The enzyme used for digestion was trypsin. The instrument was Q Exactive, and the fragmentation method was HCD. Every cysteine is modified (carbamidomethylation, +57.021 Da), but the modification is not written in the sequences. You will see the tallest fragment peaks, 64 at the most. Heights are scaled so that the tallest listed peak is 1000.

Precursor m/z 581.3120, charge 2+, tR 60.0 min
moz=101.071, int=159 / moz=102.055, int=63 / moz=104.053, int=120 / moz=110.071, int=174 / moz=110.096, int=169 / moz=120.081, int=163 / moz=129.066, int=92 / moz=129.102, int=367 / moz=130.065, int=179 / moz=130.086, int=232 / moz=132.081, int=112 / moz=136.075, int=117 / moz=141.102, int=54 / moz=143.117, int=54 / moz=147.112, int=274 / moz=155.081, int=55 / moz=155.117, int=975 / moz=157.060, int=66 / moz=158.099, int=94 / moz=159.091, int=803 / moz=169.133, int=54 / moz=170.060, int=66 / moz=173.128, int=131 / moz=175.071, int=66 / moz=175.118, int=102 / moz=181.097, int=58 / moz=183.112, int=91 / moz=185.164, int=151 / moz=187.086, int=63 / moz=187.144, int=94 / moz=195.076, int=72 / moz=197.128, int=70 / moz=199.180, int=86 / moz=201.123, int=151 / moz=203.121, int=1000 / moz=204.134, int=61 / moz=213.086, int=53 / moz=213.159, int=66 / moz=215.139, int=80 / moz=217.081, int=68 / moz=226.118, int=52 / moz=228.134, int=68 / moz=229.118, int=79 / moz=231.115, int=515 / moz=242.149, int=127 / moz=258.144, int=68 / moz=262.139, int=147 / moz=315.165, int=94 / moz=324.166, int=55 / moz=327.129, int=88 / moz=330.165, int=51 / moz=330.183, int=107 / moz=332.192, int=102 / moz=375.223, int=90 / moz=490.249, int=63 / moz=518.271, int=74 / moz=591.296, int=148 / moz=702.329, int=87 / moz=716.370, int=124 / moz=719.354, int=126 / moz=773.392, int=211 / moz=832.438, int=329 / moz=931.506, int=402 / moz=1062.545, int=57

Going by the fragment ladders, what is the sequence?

Converting the precursor at m/z 581.3120 (2+) to neutral mass gives 1160.609 Da.

y series (read from the C-terminus; start 19.018, water plus a proton):
y1 147.112: +128.094 = K
y2 262.139: +115.027 = D
y3 375.223: +113.084 = L/I
y4 490.249: +115.026 = D
y5 591.296: +101.047 = T
y6 719.354: +128.058 = Q
y7 832.438: +113.084 = L/I
y8 931.506: +99.068 = V
y9 1062.545: +131.039 = M
Spacing between the final y ion and MH+: 99.07 = V

Start at 1.007 (a proton) and follow the b series from the N-terminus:
b2 231.115: +230.108 = a gap that fits E + T, or M + V (order open)
b3 330.183: +99.068 = V

Matched peptide: VMVLQTDLDK. Calculated mass: 1160.611 Da. Caveat: nothing in these steps tells L from I.

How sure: 99%
Fragment matches: 203.121 = a2, 231.115 = b2, 931.506 = y8, 129.102 = y1-H2O, 832.438 = y7, 147.112 = y1, 130.086 = y1-NH3, 101.071 = immonium Q, 591.296 = y5, 262.139 = y2, 719.354 = y6, 104.053 = immonium M, 330.183 = b3, 375.223 = y3, 702.329 = y6-NH3, 490.249 = y4, 1062.545 = y9, 330.165 = internal TDL